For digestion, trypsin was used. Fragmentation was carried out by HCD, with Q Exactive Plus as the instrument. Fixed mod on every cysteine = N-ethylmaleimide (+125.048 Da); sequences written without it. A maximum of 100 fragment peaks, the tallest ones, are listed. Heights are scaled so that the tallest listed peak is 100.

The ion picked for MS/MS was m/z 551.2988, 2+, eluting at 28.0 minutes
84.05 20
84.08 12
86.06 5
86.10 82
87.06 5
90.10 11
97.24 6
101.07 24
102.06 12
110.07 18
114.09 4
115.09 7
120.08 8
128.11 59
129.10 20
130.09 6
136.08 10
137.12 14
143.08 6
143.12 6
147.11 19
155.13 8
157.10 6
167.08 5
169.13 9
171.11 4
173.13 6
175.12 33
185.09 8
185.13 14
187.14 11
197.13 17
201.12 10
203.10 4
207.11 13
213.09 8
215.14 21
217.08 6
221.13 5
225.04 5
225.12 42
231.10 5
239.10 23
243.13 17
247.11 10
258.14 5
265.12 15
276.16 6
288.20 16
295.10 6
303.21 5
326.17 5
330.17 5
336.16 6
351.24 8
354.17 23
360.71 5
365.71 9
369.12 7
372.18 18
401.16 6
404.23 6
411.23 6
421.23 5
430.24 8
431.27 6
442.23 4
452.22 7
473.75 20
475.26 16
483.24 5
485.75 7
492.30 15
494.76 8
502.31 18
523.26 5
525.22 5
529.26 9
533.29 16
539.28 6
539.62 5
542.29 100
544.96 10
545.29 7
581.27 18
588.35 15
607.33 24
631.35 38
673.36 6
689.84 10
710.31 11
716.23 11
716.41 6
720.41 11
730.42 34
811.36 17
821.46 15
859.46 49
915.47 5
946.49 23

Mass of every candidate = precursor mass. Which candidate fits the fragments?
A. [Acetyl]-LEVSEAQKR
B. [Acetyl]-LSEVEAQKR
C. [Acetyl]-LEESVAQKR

Candidate B. Matching b and y ions: 7 for A, 13 for B and 6 for C.

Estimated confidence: 85%
Ion assignments: immonium E-H2O 84.05 | immonium K-NH3 84.08 | immonium L/I 86.10 | immonium Q 101.07 | immonium E 102.06 | a1+ 128.11 | y1+ 175.12 | a2+ 215.14 | internal SE 217.08 | b2-H2O+ 225.12 | b2+ 243.13 | y2+ 303.21 | b3-H2O+ 354.17 | y6++ 365.71 | b3+ 372.18 | y7-H2O++ 421.23 | y7++ 430.24 | y3+ 431.27 | y8++ 473.75 | y4+ 502.31 | parent-H2O++ 542.29 | y5+ 631.35 | y6+ 730.42 | y7+ 859.46 | y8+ 946.49